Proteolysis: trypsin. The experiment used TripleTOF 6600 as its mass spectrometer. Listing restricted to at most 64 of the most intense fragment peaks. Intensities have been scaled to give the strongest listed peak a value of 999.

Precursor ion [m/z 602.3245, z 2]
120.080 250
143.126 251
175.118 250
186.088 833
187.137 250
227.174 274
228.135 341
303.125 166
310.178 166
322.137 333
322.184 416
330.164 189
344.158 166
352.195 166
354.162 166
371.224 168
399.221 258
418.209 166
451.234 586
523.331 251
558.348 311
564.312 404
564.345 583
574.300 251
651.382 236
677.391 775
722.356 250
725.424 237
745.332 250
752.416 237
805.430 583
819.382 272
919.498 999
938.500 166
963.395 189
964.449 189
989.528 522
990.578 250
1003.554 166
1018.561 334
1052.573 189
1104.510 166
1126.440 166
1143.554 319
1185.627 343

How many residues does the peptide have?
It has 10 residues.

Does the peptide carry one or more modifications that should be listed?
No, nothing to report.

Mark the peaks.
120.080 = immonium F; 175.118 = y1; 186.088 = b2; 322.184 = y2; 451.234 = y3; 564.312 = y4; 677.391 = y5; 805.430 = y6; 919.498 = y7; 1018.561 = y8

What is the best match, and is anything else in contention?
1) ANVNQLLEFR | 99%